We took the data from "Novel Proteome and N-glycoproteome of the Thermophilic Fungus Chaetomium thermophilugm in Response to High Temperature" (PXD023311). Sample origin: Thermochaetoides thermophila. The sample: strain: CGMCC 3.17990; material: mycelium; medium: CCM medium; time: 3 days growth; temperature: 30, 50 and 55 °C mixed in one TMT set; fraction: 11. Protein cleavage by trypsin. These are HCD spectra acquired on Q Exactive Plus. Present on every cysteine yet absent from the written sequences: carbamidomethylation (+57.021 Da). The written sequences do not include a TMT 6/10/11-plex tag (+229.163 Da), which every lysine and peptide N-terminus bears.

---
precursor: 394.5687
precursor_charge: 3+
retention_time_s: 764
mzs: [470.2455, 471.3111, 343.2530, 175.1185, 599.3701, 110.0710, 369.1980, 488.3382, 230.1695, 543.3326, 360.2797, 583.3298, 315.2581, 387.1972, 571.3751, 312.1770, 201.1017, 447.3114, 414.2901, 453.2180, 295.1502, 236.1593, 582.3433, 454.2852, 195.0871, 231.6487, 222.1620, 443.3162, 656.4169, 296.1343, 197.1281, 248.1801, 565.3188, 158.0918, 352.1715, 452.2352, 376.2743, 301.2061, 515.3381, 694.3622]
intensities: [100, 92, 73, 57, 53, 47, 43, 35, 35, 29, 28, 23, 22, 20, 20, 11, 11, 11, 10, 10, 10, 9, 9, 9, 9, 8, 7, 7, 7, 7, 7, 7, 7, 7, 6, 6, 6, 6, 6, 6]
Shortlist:
#1 IQQLTGHR - 99%
Molecular formula: C48[13C]4H89N16[15N]O14 | Precursor mass error: -3.1 ppm | Bond coverage: 7 of 7 | Source protein: Large ribosomal subunit protein mL50 (CTHT_0044990, G0S991) | Residues: 312-319 | Species: Chaetomium thermophilum | Neutral mass: 1180.684 Da | Residues whose order the peaks leave open: none
Annotation: 175.1185 [y1+]; 312.1770 [y2+]; 369.1980 [y3+]; 470.2455 [y4+]; 583.3298 [y5+]; 343.2530 [b1+]; 471.3111 [b2+]; 599.3701 [b3+]; 158.0918 [y1-NH3+]; 295.1502 [y2-NH3+]; 352.1715 [y3-NH3+]; 452.2352 [y4-H2O+]; 453.2180 [y4-NH3+]; 565.3188 [y5-H2O+]; 694.3622 [y6-NH3+]; 454.2852 [b2-NH3+]; 582.3433 [b3-NH3+]; 315.2581 [a1+]; 443.3162 [a2+]; 571.3751 [a3+]; 195.0871 [internal GH]; 296.1343 [internal TGH]; 110.0710 [immonium H]; 230.1695 [cleaved tag]